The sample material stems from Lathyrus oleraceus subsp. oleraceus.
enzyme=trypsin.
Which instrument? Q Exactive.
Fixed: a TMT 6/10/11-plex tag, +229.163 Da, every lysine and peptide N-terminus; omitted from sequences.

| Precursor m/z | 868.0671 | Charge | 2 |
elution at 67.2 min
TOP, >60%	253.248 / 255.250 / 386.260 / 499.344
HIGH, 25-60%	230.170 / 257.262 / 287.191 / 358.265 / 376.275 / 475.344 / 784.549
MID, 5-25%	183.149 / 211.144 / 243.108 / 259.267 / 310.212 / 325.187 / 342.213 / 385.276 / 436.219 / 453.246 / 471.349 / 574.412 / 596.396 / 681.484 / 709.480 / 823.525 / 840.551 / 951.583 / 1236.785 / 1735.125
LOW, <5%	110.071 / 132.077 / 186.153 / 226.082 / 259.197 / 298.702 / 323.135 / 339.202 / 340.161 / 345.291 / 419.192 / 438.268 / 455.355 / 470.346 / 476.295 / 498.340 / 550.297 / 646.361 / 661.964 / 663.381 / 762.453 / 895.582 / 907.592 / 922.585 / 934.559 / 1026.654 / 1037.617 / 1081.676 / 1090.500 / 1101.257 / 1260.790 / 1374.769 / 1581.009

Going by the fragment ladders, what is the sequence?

Precursor record: m/z 868.0671 | charge 2+ | neutral mass 1734.120 Da.

y series read C-terminus first; origin at water plus a proton (19.018):
y1 376.275: +357.257 = K(+229.16)
y2 475.344: +99.069 = V
y3 574.412: +99.068 = V
y5 784.549: +210.137 = a gap (could be L/I + P, in either order)
y7 1026.654: +242.105 = a gap (could be N + Q, in either order)
y9 1236.785: +210.131 = a gap (could be L/I + P, in either order)
The whole peptide (MH+) lies 498.34 above the last y ion, matching a gap (could be L/I + R, after taking off the terminal +229.16, in either order)

From a start of one proton (1.007), the b ions read from the N-terminal end:
b1 287.191: +286.184 = G with the terminal +229.16
b2 386.260: +99.069 = V
b3 499.344: +113.084 = L/I
b4 596.396: +97.052 = P
b5 709.480: +113.084 = L/I
b6 823.525: +114.045 = N
b7 951.583: +128.058 = Q
b? 1260.790: +309.207 = an open gap
What remains between the final b ion and the whole peptide (MH+, less water)? 456.33 = a gap (could be K(+229.16) + V, in either order)

Result: GVLPLNQ[gap 210.137]VVK, incomplete where a mass is shown. Read L as L or I.

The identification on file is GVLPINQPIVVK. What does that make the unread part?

The gap of 210.137 is PI, calculated 210.137.
The whole peptide comes to 1734.117 Da, against 1734.120 measured.

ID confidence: firm, 99%
Fragment ions:
| m/z | ion |
|---|---|
| 183.149 | internal LP-28 |
| 211.144 | internal LP |
| 230.170 | intact tag |
| 243.108 | internal NQ |
| 259.197 | a1 |
| 287.191 | b1 |
| 310.212 | internal VLP |
| 325.187 | internal PIN |
| 339.202 | internal QPI |
| 340.161 | internal NQP |
| 358.265 | a2 |
| 376.275 | y1 |
| 386.260 | b2 |
| 438.268 | internal LPIN |
| 453.246 | internal PINQ |
| 471.349 | a3 |
| 475.344 | y2 |
| 499.344 | b3 |
| 550.297 | internal PINQP |
| 574.412 | y3 |
| 596.396 | b4 |
| 663.381 | internal PINQPI |
| 681.484 | a5 |
| 709.480 | b5 |
| 784.549 | y5 |
| 823.525 | b6 |
| 895.582 | y6-17 |
| 934.559 | b7-17 |
| 951.583 | b7 |
| 1026.654 | y7 |
| 1236.785 | y9 |
| 1260.790 | b10 |
| 1735.125 | p |